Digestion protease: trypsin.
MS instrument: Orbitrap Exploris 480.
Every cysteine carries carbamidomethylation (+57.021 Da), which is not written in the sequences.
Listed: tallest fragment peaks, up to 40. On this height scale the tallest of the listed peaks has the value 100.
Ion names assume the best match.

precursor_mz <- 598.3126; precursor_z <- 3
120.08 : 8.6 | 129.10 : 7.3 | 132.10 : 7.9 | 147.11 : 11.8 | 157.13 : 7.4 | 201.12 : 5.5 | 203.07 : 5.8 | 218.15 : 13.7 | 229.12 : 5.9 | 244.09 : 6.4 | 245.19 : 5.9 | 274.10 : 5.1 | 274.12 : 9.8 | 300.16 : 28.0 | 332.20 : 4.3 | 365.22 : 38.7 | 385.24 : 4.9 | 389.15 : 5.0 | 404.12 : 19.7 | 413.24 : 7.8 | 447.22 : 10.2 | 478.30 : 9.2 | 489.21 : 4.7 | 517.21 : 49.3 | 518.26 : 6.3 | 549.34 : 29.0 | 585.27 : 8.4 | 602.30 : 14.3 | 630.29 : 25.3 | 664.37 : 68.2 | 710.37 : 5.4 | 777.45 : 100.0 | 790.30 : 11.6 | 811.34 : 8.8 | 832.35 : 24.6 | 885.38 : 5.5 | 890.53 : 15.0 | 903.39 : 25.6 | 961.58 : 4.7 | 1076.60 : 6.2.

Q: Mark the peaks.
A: 147.11 -> y1 | 218.15 -> y2 | 365.22 -> y3 | 478.30 -> y4 | 549.34 -> y5 | 664.37 -> y6 | 777.45 -> y7 | 890.53 -> y8 | 961.58 -> y9 | 1076.60 -> y10 | 274.12 -> b2 | 389.15 -> b3 | 517.21 -> b4 | 630.29 -> b5 | 832.35 -> b7 | 903.39 -> b8 | 129.10 -> y1-18 | 201.12 -> y2-17 | 885.38 -> b8-18 | 489.21 -> a4 | 602.30 -> a5 | 203.07 -> int(SD) | 229.12 -> int(LD) | 244.09 -> int(DQ) | 274.10 -> int(SDA) | 300.16 -> int(DAI) | 332.20 -> int(AIF) | 404.12 -> int(CDQ) | 413.24 -> int(DAIL) | 447.22 -> int(DAIF) | 120.08 -> immonium F

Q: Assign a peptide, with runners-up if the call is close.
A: ICDQISDAILDAIFAK 99%

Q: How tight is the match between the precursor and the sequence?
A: Calculation gives m/z 598.3098, hence an error of +4.6 ppm.

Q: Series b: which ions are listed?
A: b2, b3, b4, b5, b7 and b8.